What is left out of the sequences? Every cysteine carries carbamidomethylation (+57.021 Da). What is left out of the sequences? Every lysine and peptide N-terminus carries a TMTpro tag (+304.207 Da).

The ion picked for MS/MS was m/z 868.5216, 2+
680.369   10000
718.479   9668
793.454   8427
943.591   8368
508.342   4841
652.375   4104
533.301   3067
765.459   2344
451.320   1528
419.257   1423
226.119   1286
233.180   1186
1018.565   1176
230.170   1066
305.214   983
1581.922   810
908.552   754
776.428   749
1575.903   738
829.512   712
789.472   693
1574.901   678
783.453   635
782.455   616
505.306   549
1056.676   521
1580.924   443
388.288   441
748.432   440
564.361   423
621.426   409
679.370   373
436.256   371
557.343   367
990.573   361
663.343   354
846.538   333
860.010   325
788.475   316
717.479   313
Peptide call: NNFIPQPIGK [very high]
Mods: only the fixed ones
Calculated monoisotopic mass: 1735.0278 Da
Mass error: +0.5 ppm
Explained intensity: 86%
Cleavages seen: 9 of 9
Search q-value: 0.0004
From protein: E3 ubiquitin-protein ligase UBR5 (UBR5, O95071)
Measured neutral mass: 1735.029 Da
Residues the ladder does not order: none
Explained peaks:
680.369 → b3
718.479 → y4
793.454 → b4
943.591 → y6
508.342 → y2
652.375 → a3
533.301 → b2
765.459 → a4
451.320 → y1
419.257 → b1
226.119 → internal PQ
1018.565 → b6
305.214 → intact tag
776.428 → b4-NH3
829.512 → y5-NH3
505.306 → a2
1056.676 → y7
621.426 → y3
436.256 → internal IPQP
990.573 → a6
663.343 → b3-NH3
846.538 → y5
860.010 → precursor-NH3(2+)

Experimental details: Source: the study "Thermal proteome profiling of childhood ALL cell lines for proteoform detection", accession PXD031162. Taxon: Homo sapiens. Conditions of this sample: material: cells; health: childhood B cell precursor acute lymphoblastic leukemia; extract: soluble protein after heat treatment; fraction: 56. Digestion protease: trypsin. Tandem mass spectra were obtained on Q Exactive HF by means of HCD fragmentation.